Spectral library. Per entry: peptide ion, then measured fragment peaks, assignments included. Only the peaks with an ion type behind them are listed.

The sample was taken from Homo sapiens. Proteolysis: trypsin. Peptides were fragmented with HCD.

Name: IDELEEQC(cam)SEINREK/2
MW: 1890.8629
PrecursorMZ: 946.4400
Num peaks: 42
101.071 150 immonium Q
102.055 128 immonium E
129.102 221 y1-H2O+
147.112 172 y1+
201.123 289 a2+
215.138 144 EL-CO internal
217.081 145 SE internal
229.118 619 b2+
243.133 238 EL internal
245.076 260 DE internal
258.108 126 EQ internal
259.092 100 EE internal
340.149 117 b3-H2O+
358.160 999 b3+
372.175 95 ELE internal
432.256 111 y3+
471.244 163 b4+
487.201 227 DELE internal
546.298 333 y4+
600.287 118 b5+
646.793 137 y10++
659.382 246 y5+
711.315 176 y11++
767.859 212 y12++
788.424 113 y6+
823.378 183 y13-H2O++
832.381 211 y13++
832.882 297 y13++ iso1
873.385 177 b14++
875.456 395 y7+
889.896 189 y14++
937.428 133 prec-H2O++
1018.454 106 y8-NH3+
1035.486 662 y8+
1146.519 161 y9-NH3+
1163.544 520 y9+
1274.575 104 y10-H2O+
1275.558 132 y10-NH3+
1292.586 623 y10+
1403.615 98 y11-H2O+
1404.611 137 y11-NH3+
1421.630 427 y11+
Match probability: 99%

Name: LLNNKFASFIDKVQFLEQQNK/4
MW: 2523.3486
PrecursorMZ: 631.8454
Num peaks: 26
199.179 999 a2+
201.121 95 ID-CO internal
207.111 89 SF-CO internal
227.173 368 b2+
228.132 79 LN internal
229.117 70 ID internal
235.105 63 SF internal
244.127 284 y2-NH3+
261.155 269 y2+
372.187 197 y3-NH3+
389.211 60 y3+
471.256 65 DKVQ internal
499.260 80 y4-H2O+
500.248 259 y4-NH3+
504.250 80 NNKF internal
517.271 80 y4+
646.313 429 y5+
730.406 96 b6+
759.391 272 y6+
801.445 95 b14-NH3++
906.458 470 y7+
971.503 75 y16++
1017.502 222 y8-NH3+
1034.516 370 y8+
1133.592 268 y9+
1376.707 178 y11+
Match probability: 99%

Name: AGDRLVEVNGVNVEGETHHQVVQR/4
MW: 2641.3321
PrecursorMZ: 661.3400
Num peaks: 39
102.055 125 immonium E
110.071 276 immonium H
172.071 84 NG internal
175.119 201 y1+
186.123 265 VN-CO internal
214.118 219 VN internal
271.139 145 VNG internal
303.176 103 y2+
383.718 75 y6++
402.245 168 y3+
452.248 134 y7++
501.314 165 y4+
502.772 115 y8++
506.263 216 b10++
513.275 85 b5+
595.804 561 y10++
612.345 267 b6+
629.371 284 y5+
651.320 318 y11-H2O++
709.859 370 y12++
741.388 770 b7+
758.369 259 y13-NH3++
766.430 533 y6+
766.880 999 y13++
816.416 69 y14++
840.457 369 b8+
844.925 143 y15++
870.437 89 b17++
901.944 102 y16++
903.491 152 y7+
954.498 147 b9+
983.527 88 a10+
993.508 91 b10-H2O+
1004.533 123 y8+
1011.520 685 b10+
1082.593 98 a11+
1110.594 91 b11+
1190.598 131 y10+
1319.644 106 y11+
Match probability: 99%